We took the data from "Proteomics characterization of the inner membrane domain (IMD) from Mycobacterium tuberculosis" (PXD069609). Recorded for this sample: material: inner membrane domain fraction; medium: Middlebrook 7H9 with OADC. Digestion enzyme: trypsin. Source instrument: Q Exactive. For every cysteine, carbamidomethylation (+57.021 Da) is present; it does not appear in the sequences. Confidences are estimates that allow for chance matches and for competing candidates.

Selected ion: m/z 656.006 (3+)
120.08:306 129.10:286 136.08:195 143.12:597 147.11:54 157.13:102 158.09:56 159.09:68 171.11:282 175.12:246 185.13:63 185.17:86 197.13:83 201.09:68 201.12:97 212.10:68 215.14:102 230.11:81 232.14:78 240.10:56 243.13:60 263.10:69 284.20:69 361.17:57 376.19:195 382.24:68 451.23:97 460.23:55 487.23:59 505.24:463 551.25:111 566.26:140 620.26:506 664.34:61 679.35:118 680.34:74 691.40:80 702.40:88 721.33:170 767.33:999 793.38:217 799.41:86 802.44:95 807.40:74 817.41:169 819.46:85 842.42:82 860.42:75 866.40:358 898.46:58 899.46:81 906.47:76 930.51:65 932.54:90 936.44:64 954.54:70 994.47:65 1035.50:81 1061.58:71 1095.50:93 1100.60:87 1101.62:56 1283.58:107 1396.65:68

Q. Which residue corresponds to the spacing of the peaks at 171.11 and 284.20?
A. Peak-to-peak difference 113.09; matches leucine or isoleucine (L/I), residue mass 113.08.

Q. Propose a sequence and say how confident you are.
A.
  GILGTKLGMTQVFDESNR	high

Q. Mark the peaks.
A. 175.12 y1, 376.19 y3, 505.24 y4, 620.26 y5, 767.33 y6, 866.40 y7, 994.47 y8, 1095.50 y9, 1283.58 y11, 1396.65 y12, 898.46 y16++, 171.11 b2, 284.20 b3, 158.09 y1-NH3, 487.23 y4-H2O, 954.54 b10-H2O, 143.12 a2, 212.10 internal-TQ-H2O, 230.11 internal-TQ, 263.10 internal-FD, 120.08 imm F

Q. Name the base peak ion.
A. m/z 767.33 is assigned as y6, that is, the last 6 residues (FDESNR), charge 1+.

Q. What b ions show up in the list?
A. b2 and b3.

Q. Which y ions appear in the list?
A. y1, y3, y4, y5, y6, y7, y8, y9, y11, y12 and y16.

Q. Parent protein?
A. Large ribosomal subunit protein uL3 (rplC, P9WH87), residues 5 to 22.